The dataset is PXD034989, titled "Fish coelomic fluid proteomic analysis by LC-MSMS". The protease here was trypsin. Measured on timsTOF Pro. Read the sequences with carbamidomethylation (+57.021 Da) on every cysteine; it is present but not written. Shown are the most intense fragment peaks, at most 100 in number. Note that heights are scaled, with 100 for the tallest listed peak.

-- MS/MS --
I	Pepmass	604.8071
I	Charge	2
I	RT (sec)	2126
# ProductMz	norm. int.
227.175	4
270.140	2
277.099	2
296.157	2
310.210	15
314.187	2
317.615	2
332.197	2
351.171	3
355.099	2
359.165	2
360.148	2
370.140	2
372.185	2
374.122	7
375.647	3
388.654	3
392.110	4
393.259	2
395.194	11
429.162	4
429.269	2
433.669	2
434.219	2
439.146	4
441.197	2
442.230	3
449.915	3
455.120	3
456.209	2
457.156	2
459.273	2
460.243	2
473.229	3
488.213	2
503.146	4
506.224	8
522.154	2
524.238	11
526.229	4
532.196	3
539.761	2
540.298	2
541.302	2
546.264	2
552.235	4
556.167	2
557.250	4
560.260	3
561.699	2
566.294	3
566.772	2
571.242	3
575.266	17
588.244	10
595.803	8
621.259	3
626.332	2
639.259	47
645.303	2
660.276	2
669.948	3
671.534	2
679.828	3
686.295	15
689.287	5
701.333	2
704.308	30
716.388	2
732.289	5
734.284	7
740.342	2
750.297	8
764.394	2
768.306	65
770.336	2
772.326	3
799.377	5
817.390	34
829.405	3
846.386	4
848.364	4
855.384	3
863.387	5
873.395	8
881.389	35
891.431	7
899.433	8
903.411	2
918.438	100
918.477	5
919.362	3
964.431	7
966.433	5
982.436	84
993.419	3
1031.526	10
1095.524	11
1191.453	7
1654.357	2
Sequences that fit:
* LITLEDEM[Oxidation]TK - 99%
Modified residues: oxidation on M8
Formula: C51H89N11O20S
Calculated monoisotopic mass: 1207.6006 Da
Mass error: -0.8 ppm
Backbone bonds with an ion: 7 of 9
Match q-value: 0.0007
Observed mass: 1207.600 Da
Residues whose order the peaks leave open: M8-K10
Identified fragments:
b(2) 227.175
b(3)-H2O 310.210
y(6)-H2O(2+) 375.647
int. DEM[Oxidation] 392.110
y(3) 395.194
y(7)(2+) 441.197
y(4)-H2O 506.224
y(4) 524.238
y(5)-CH4SO 575.266
precursor-H2O(2+) 595.803
y(5)-H2O 621.259
y(5) 639.259
y(6)-CH4SO 704.308
y(6)-H2O 750.297
y(6) 768.306
y(7)-CH4SO 817.390
y(7)-H2O 863.387
y(7) 881.389
y(8)-CH4SO 918.438
y(8)-H2O 964.431
y(8) 982.436
y(9)-CH4SO 1031.526
y(9) 1095.524